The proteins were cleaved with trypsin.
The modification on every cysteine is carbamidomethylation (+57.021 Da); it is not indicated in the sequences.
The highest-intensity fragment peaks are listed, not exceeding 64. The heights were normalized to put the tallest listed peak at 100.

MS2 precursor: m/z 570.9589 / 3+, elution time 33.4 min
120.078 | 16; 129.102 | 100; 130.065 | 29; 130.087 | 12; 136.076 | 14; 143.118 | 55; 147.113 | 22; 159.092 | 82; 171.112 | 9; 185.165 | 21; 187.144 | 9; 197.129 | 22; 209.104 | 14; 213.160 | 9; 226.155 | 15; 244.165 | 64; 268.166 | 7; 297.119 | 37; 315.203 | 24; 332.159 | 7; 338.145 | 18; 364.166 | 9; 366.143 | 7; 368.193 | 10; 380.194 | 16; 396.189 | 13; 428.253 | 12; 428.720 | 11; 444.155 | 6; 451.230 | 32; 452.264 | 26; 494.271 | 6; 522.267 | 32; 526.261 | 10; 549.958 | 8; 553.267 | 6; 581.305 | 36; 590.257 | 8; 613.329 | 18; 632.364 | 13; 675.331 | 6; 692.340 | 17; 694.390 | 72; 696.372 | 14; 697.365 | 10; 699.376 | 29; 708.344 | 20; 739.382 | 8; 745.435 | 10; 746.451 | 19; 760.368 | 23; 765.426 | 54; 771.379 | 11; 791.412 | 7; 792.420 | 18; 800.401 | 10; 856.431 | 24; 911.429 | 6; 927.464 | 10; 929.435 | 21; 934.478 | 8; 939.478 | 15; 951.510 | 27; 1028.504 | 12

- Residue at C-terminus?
  Lysine (K)

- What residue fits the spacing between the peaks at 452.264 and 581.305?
  The gap comes to 129.041. The residue that fits is glutamate (E), residue mass 129.043.

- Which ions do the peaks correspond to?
  y1 +K at 147.113, y2 +P at 244.165, y3 +A at 315.203, y4 +H at 452.264, y5 +E at 581.305, y6 +L at 694.390, y7 +A at 765.426, y8 +W at 951.510, b2 +GL at 171.112, b4 +KE at 428.253, b6 +QG at 613.329, b7 +M[+15.9949] at 760.368, y1-18 at 129.102, y1-17 at 130.087, y2-18 at 226.155, y8-17 at 934.478, b7-64 at 696.372, a2 at 143.118, int. HA at 209.104, int. EHA at 338.145, int. LEH at 380.194, int. ALEH at 451.230, imm(W) at 159.092

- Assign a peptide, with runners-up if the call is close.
  GLKEQGM[+15.9949]WALEHAPK (firm, 99%)

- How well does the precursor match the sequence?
  Calculation gives m/z 570.9593, hence an error of -0.6 ppm.